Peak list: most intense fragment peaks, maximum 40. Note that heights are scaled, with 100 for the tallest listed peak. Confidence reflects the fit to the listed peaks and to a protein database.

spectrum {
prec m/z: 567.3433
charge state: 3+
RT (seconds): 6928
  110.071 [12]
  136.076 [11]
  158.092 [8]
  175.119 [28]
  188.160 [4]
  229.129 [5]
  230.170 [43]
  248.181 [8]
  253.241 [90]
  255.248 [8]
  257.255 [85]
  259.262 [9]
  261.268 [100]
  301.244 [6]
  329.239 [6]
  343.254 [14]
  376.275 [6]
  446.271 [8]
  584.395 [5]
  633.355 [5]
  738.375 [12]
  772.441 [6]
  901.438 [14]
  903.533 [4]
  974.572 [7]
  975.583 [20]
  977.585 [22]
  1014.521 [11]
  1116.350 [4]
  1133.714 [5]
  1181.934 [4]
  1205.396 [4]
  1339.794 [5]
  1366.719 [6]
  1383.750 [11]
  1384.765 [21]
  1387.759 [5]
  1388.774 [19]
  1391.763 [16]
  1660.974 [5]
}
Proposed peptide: [TMT6plex]-VK[TMT6plex]LYYESLAR
Match probability: 99%
Mods: a TMT 6/10/11-plex tag on the N-terminus and a TMT 6/10/11-plex tag on K2 | Elemental formula: C74[13C]8H132N16[15N]2O20 | Error: +0.4 ppm | Bonds covered: 6 of 9 | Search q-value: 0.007 | Protein match: Rab GDP dissociation inhibitor (MGAL_10B006587, A0A8B6BG90) | Observed mass: 1699.008 Da | Stretches of unproven order: Y5-E6, S7-A9
Peaks accounted for:
intact tag: 230.170
y1: 175.119
y7: 901.438
y6: 738.375
y8: 1014.521
imm Y: 136.076
y4: 446.271
y1-NH3: 158.092
b1: 329.239
a1: 301.244
y2-NH3: 229.129

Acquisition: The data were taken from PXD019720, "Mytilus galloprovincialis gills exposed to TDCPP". Taxon: Mytilus galloprovincialis. Recorded for this sample: run type: fraction series; material: gills; mixed conditions: control, solvent control (acetone) and TDCPP 10 µg/L at 7 and 28 days; extract: high pH reversed-phase peptide fraction; fraction: fraction 8. The peptides result from digestion with trypsin. Spectra from LTQ Orbitrap Elite.